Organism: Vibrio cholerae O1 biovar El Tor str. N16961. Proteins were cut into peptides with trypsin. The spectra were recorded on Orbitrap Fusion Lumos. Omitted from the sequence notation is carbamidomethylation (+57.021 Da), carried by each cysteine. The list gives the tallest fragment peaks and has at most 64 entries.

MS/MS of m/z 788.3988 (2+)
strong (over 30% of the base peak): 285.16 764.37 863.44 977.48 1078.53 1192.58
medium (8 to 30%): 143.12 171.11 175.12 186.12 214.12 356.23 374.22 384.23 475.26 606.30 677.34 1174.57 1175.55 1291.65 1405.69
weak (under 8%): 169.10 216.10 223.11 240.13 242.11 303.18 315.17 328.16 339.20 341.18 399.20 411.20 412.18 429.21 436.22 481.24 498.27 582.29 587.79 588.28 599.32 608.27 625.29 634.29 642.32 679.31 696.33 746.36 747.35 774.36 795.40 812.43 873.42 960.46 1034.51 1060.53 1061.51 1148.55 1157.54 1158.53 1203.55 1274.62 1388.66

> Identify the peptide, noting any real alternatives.
  AVNVNTNVSAMTAQR: 99%

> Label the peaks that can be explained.
ion	m/z
y1	175.12
y2	303.18
y3	374.22
y4	475.26
y5	606.30
y6	677.34
y7	764.37
y8	863.44
y9	977.48
y10	1078.53
y11	1192.58
y12	1291.65
y13	1405.69
b2	171.11
b3	285.16
b4	384.23
b5	498.27
b6	599.32
b8	812.43
y7-H2O	746.36
y7-NH3	747.35
y9-NH3	960.46
y10-H2O	1060.53
y10-NH3	1061.51
y11-H2O	1174.57
y11-NH3	1175.55
y11-H2O^2	587.79
y12-NH3	1274.62
y13-NH3	1388.66
b5-NH3	481.24
b6-NH3	582.29
b7-NH3	696.33
b8-NH3	795.40
a2	143.12
a4	356.23
internal VN-CO	186.12
internal VN	214.12
internal NT	216.10
internal VNT	315.17
internal NVN	328.16
internal NVNT	429.21
y11-H2O^2+i	588.28

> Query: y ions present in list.
y1, y2, y3, y4, y5, y6, y7, y8, y9, y10, y11, y12 and y13.

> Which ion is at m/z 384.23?
The m/z 384.23 peak is b4, meaning the first 4 residues (AVNV), charge 1+.

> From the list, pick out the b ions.
b2, b3, b4, b5, b6 and b8.